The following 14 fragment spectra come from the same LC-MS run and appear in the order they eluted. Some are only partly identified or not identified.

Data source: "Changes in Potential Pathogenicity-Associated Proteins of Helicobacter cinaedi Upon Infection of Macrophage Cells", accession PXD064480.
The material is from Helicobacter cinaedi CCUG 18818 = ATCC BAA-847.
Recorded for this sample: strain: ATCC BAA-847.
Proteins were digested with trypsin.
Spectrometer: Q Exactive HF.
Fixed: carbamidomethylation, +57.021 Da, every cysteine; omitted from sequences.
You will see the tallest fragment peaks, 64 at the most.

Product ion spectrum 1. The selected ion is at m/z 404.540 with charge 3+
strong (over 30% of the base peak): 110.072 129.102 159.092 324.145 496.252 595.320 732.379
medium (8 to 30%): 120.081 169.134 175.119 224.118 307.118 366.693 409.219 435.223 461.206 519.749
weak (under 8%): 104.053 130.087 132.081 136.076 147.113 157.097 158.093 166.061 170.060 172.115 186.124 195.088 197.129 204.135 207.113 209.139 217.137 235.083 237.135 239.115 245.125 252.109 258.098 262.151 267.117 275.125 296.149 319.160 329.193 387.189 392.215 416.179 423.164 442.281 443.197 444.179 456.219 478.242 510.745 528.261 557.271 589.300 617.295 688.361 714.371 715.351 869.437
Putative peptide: GVWHHVSFSR (prob. 0.99)
Fragment matches: immonium H 110.07, immonium F 120.08, a2 129.10, b2 157.10, y1-NH3 158.09, immonium W 159.09, y1 175.12, internal-HV-CO 209.14, internal-HV 237.14, y2-NH3 245.13, y2 262.15, internal-HH 275.13, internal-WH-CO 296.15, internal-WH 324.15, y6^2+ 366.69, y3 409.22, y7^2+ 435.22, internal-WHH 461.21, y4-H2O 478.24, y4 496.25, y8-NH3^2+ 519.75, y8^2+ 528.26, a5 589.30, y5 595.32, b5 617.30, y6-H2O 714.37, y6-NH3 715.35, y6 732.38, y7 869.44

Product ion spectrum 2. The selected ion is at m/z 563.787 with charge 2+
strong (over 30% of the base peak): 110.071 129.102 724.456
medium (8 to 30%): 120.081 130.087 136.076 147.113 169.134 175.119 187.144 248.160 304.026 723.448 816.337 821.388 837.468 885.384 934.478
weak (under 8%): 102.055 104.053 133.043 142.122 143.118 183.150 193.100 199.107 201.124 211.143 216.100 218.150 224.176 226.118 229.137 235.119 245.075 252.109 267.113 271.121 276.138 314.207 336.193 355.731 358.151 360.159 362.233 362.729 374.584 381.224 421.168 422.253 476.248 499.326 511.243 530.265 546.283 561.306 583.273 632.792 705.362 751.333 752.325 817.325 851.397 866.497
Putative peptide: KLM[Oxidation]EVMMTK (prob. 0.35) or KLMEVM[Oxidation]MTK (prob. 0.30) or KLMEVMM[Oxidation]TK (prob. 0.25)
Fragment matches, assuming the first: immonium E 102.06, immonium M 104.05, y1-H2O 129.10, y1-NH3 130.09, y1 147.11, b2-H2O 224.18, y2 248.16, y7-CH4SO 821.39, y7 885.38, y8-CH4SO 934.48

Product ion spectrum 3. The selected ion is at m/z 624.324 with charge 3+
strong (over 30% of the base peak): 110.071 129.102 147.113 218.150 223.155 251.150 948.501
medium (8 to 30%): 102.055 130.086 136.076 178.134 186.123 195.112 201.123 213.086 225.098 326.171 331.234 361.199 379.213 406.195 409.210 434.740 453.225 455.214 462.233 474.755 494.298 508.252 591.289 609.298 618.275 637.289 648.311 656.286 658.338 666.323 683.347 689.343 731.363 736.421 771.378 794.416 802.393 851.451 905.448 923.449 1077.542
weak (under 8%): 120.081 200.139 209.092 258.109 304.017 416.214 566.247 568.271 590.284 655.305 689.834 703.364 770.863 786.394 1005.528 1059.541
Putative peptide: HIQETGKEPDIEYIAK (prob. 0.99)
Fragment matches: immonium E 102.06, immonium H 110.07, y1-H2O 129.10, y1-NH3 130.09, immonium Y 136.08, y1 147.11, internal-GK 186.12, y2-H2O 200.14, y2-NH3 201.12, internal-PD 213.09, y2 218.15, a2 223.16, b2 251.15, internal-QE 258.11, internal-PDI 326.17, y3 331.23, b3-H2O 361.20, b3 379.21, internal-IEY 406.20, internal-ETGK 416.21, b8-H2O^2+ 453.23, internal-EPDI 455.21, b8^2+ 462.23, y8^2+ 474.76, y4 494.30, b4 508.25, b10^2+ 568.27, b5-H2O 591.29, b5 609.30, internal-PDIEY 618.28, b6-H2O 648.31, b6 666.32, b12^2+ 689.34, internal-PDIEYI 731.36, y6 736.42, b13^2+ 770.86, b7 794.42, y14-NH3^2+ 802.39, y7 851.45, b8-H2O 905.45, b8 923.45, y8 948.50, y9-H2O 1059.54, y9 1077.54

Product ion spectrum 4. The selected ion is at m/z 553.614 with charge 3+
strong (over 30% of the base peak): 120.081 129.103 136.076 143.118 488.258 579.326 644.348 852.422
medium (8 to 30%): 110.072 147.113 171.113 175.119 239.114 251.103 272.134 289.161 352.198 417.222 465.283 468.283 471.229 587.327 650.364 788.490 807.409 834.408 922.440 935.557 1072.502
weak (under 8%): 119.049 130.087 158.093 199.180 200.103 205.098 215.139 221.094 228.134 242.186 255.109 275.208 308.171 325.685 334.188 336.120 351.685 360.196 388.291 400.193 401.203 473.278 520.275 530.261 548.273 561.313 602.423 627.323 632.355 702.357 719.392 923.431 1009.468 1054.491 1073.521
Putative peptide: HTILNASDYGVAQNR (prob. 0.99)
Fragment matches: immonium H 110.07, immonium Y 136.08, y1-NH3 158.09, y1 175.12, internal-AQ 200.10, internal-TI 215.14, internal-YG 221.09, internal-LN 228.13, b2 239.11, y2-NH3 272.13, y2 289.16, b6^2+ 325.69, b3-H2O 334.19, internal-DYG 336.12, b3 352.20, b7-H2O^2+ 360.20, y3-NH3 400.19, y3 417.22, b4 465.28, y4-NH3 471.23, y4 488.26, b5-H2O 561.31, b5 579.33, y5 587.33, y6-NH3 627.32, b6-H2O 632.36, y6 644.35, b6 650.36, y13-NH3^2+ 702.36, y7 807.41, b8-H2O 834.41, b8 852.42, y8 922.44, y9 1009.47, b10-H2O 1054.49, b10 1072.50
Probably mixed in: AVFGETIIKK, charge 2, m/z 553.34; its peaks: y1 147.11, b2 171.11, y2 275.21, y3 388.29, y5 602.42, y7 788.49, y8 935.56

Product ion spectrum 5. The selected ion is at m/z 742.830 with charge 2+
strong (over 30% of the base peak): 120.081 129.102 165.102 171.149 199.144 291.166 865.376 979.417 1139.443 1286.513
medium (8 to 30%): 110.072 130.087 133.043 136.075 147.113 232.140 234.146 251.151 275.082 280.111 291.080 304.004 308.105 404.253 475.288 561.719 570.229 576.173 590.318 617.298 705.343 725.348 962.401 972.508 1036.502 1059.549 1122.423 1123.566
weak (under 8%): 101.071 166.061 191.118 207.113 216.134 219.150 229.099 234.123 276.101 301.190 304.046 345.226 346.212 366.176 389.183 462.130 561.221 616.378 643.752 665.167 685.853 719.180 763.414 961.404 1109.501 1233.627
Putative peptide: VVFCNCDDAIGSK (prob. 0.99)
Fragment matches: immonium F 120.08, y1-H2O 129.10, y1-NH3 130.09, immonium C(cam) 133.04, y1 147.11, a2 171.15, b2 199.14, y2-H2O 216.13, y2 234.15, internal-CN 275.08, internal-FC-CO 280.11, y3 291.17, internal-FC 308.11, b3 346.21, y4 404.25, internal-CDDA 462.13, y5 475.29, y10-H2O^2+ 561.22, y10-NH3^2+ 561.72, y10^2+ 570.23, y6 590.32, y11^2+ 643.75, y7 705.34, y8 865.38, y9-H2O 961.40, y9-NH3 962.40, y9 979.42, y10-NH3 1122.42, y10 1139.44, y11 1286.51

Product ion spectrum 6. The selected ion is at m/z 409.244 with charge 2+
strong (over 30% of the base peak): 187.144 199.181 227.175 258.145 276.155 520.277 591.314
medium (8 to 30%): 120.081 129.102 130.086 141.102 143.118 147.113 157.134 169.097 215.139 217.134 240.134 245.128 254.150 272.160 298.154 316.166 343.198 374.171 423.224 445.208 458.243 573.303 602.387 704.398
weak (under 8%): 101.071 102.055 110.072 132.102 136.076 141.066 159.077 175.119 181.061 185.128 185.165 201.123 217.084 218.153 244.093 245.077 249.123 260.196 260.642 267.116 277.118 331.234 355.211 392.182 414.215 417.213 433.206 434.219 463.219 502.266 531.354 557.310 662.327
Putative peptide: LLAPFEK (prob. 0.99)
Fragment matches: immonium E 102.06, immonium F 120.08, y1-H2O 129.10, y1-NH3 130.09, internal-AP-CO 141.10, y1 147.11, internal-LA-CO 157.13, internal-AP 169.10, internal-LA 185.13, a2 199.18, internal-PF-CO 217.13, b2 227.18, internal-PF 245.13, internal-FE-CO 249.12, y2-H2O 258.15, y4^2+ 260.64, y2 276.16, internal-FE 277.12, internal-APF 316.17, internal-PFE 374.17, y3 423.22, internal-APFE 445.21, y4-H2O 502.27, y4 520.28, y5-H2O 573.30, y5 591.31, y6 704.40

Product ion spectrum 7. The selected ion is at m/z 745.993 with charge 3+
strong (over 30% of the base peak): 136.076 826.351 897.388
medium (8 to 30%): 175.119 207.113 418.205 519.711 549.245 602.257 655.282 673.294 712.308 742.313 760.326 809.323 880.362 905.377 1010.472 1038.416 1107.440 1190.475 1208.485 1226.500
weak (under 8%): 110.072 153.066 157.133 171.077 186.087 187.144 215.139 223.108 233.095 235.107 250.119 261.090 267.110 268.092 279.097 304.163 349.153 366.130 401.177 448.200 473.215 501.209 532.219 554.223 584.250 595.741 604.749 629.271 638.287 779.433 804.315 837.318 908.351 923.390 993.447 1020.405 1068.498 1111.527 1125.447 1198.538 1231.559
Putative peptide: AYEHTASYDSTIANYMNER (prob. 0.99)
Fragment matches: immonium H 110.07, immonium Y 136.08, y1 175.12, internal-AN 186.09, internal-TI-CO 187.14, a2 207.11, internal-TI 215.14, b2 235.11, internal-EH 267.11, internal-YD 279.10, y2 304.16, internal-ANY 349.15, internal-SYD 366.13, y3-NH3 401.18, y3 418.21, a4 473.22, b4 501.21, b9^2+ 519.71, y4-NH3 532.22, y4 549.25, b10-H2O^2+ 554.22, b5-H2O 584.25, b5 602.26, b11-H2O^2+ 604.75, b6-H2O 655.28, b6 673.29, y5 712.31, b7-H2O 742.31, b7 760.33, y6-NH3 809.32, y6 826.35, y7-NH3 880.36, y7 897.39, b8-H2O 905.38, b8 923.39, y8-NH3 993.45, y8 1010.47, b9-H2O 1020.41, b9 1038.42, b10-H2O 1107.44, y9 1111.53, b10 1125.45, b11-H2O 1208.49, b11 1226.50

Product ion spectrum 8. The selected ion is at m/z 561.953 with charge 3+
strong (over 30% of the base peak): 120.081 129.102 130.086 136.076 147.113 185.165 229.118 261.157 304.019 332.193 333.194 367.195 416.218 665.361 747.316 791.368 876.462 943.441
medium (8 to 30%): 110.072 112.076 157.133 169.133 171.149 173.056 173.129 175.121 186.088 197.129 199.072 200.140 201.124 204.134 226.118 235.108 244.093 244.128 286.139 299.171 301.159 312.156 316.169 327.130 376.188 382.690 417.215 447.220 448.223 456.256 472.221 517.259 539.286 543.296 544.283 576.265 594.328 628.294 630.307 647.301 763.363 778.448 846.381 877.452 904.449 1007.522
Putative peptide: DGALTVIAPVDDTPGDK (prob. 0.99)
Fragment matches: y1-H2O 129.10, y1-NH3 130.09, y1 147.11, b2 173.06, b3 244.09, y2-H2O 244.13, internal-PVD 312.16, y4 416.22, y9^2+ 472.22, y5 517.26, b6-H2O 539.29, y7 747.32, y8 846.38, y9 943.44

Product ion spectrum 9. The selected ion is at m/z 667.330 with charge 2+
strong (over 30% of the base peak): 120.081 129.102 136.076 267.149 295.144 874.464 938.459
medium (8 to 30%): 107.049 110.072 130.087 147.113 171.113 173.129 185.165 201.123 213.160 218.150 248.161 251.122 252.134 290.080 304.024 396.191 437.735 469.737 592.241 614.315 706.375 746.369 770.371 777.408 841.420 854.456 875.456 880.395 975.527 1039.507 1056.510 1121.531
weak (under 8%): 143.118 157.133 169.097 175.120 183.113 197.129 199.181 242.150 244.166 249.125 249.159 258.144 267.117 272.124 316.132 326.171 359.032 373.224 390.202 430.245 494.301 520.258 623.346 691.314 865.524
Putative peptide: FFTPAM[Oxidation]EFVTK (prob. 0.99)
Fragment matches: immonium F 120.08, y1-H2O 129.10, y1-NH3 130.09, y1 147.11, internal-PA 169.10, internal-VT-CO 173.13, internal-VT-H2O 183.11, internal-VT 201.12, y2 248.16, internal-FT 249.13, a2 267.15, b2 295.14, internal-PAM[Oxidation] 316.13, b3 396.19, y8-CH4SO^2+ 437.74, y8^2+ 469.74, y4 494.30, y9^2+ 520.26, internal-PAM[Oxidation]EF 592.24, y5 623.35, internal-PAM[Oxidation]EFV 691.31, y6-CH4SO 706.38, y6 770.37, y7 841.42, y8-CH4SO 874.46, y8 938.46, y9 1039.51

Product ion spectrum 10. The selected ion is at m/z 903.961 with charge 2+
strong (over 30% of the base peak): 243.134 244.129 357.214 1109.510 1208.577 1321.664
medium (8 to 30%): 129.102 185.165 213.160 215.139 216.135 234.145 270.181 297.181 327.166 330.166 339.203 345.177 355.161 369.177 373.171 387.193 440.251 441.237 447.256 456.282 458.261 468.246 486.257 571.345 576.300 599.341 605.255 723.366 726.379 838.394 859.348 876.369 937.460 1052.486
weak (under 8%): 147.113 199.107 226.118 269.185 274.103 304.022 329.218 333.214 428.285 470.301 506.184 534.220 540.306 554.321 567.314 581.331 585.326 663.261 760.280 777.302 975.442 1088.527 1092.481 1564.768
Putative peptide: LESGVLVGDVDFENVSK (prob. 0.99)
Fragment matches: y1-H2O 129.10, y1 147.11, internal-VL-CO 185.17, internal-VL 213.16, a2 215.14, y2-H2O 216.14, internal-SGV-H2O 226.12, y2 234.15, b2 243.13, internal-SGV 244.13, internal-GVL 270.18, internal-ESG 274.10, b3 330.17, y3 333.21, internal-SGVL 357.21, b4-H2O 369.18, internal-ESGV 373.17, y4 447.26, a5 458.26, b5-H2O 468.25, b5 486.26, internal-DFEN 506.18, a6 571.35, y5 576.30, b6-H2O 581.33, b6 599.34, y6 723.37, y7 838.39, y8 937.46, y9 1052.49, y10-NH3 1092.48, y10 1109.51, y11 1208.58, y12 1321.66

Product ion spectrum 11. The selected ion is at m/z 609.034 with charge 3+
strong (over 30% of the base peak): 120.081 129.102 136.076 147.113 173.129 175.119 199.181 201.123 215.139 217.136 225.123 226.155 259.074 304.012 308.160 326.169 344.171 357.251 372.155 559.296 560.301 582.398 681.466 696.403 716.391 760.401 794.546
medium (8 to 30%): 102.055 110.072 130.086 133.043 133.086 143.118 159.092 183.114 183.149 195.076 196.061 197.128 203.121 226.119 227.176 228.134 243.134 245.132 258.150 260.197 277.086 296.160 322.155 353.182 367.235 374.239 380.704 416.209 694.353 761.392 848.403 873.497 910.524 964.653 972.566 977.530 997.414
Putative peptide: EM[Oxidation]ILLSSAGIIVPKPLK (prob. 0.99)
Fragment matches: a1 102.06, y1-H2O 129.10, y1-NH3 130.09, y1 147.11, b2-H2O 259.07, y2 260.20, b2 277.09, b3-CH4SO 326.17, y3 357.25, b3-H2O 372.16, y5 582.40, y6 681.47, y7 794.55, y9 964.65

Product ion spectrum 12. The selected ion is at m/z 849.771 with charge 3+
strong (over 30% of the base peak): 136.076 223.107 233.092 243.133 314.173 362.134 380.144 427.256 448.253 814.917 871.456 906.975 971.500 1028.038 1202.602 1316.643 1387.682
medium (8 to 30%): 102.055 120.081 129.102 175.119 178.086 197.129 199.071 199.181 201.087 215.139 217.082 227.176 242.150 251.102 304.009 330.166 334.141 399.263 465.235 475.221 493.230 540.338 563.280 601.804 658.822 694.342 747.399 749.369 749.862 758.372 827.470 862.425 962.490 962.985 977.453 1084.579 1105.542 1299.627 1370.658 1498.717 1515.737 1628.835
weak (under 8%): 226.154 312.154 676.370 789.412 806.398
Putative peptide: YSEILEALIQANPKDDAIDTATR (prob. 0.99)
Fragment matches: immonium E 102.06, immonium Y 136.08, y1 175.12, internal-SE-H2O 199.07, internal-IL-CO 199.18, internal-EA 201.09, internal-EI-CO 215.14, internal-SE 217.08, a2 223.11, internal-PK 226.15, internal-IL 227.18, b2-H2O 233.09, internal-IQ 242.15, internal-EI 243.13, b2 251.10, internal-SEI-H2O 312.15, internal-LEA 314.17, internal-SEI 330.17, b3-H2O 362.13, b3 380.14, internal-ILEA 427.26, y4 448.25, a4 465.24, b4-H2O 475.22, b4 493.23, y5 563.28, y11^2+ 601.80, y12^2+ 658.82, y13^2+ 694.34, y7 747.40, y14-H2O^2+ 749.37, y14-NH3^2+ 749.86, y14^2+ 758.37, b7 806.40, y15^2+ 814.92, y8 862.43, y16^2+ 871.46, y17^2+ 906.98, y18-H2O^2+ 962.49, y18-NH3^2+ 962.99, y18^2+ 971.50, y9 977.45, y19^2+ 1028.04, y20^2+ 1084.58, y10 1105.54, y11 1202.60, y12-NH3 1299.63, y12 1316.64, y13-NH3 1370.66, y13 1387.68, y14-NH3 1498.72, y14 1515.74, y15 1628.84

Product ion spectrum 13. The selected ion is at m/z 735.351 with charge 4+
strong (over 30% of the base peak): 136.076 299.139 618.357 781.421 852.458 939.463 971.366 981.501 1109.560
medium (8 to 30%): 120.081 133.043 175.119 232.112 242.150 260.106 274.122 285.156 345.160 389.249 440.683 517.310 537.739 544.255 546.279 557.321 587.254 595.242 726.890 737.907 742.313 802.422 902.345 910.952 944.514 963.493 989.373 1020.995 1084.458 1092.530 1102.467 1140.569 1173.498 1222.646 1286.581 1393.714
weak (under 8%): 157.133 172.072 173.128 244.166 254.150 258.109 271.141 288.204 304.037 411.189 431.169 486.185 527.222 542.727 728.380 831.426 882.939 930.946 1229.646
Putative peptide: SPTHGDFCSIALCVGNLQEAYTQTIR (prob. 0.99)
Fragment matches: immonium F 120.08, immonium C(cam) 133.04, immonium Y 136.08, internal-GN 172.07, y1 175.12, internal-CV-CO 232.11, internal-LQ 242.15, internal-QE 258.11, internal-CV 260.11, internal-VGN 271.14, internal-LC 274.12, internal-GNL 285.16, y2 288.20, internal-ALC 345.16, y3 389.25, internal-CVGN 431.17, b9-H2O^2+ 486.19, y4 517.31, b10-H2O^2+ 542.73, y9-H2O^2+ 546.28, b11^2+ 587.25, b6 595.24, y5 618.36, b7 742.31, y6 781.42, y7 852.46, b8 902.35, y8-H2O 963.49, b9-H2O 971.37, y8 981.50, b9 989.37, b10-H2O 1084.46, y9-NH3 1092.53, b10 1102.47, y9 1109.56, b11 1173.50, y10 1222.65, b12 1286.58, y12 1393.71

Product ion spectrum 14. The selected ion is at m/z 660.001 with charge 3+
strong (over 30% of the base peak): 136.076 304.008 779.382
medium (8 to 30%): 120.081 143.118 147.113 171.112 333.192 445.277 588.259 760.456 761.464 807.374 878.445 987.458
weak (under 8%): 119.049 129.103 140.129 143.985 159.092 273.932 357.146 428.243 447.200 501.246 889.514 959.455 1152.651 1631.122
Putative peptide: LGYNNVYYLVGGFNAWK (prob. 0.90)
Fragment matches: immonium F 120.08, y1-H2O 129.10, immonium Y 136.08, a2 143.12, y1 147.11, immonium W 159.09, b2 171.11, y2 333.19, y4-NH3 501.25, y7 779.38, b7-NH3 807.37, y8 878.45, a8 959.46, b8 987.46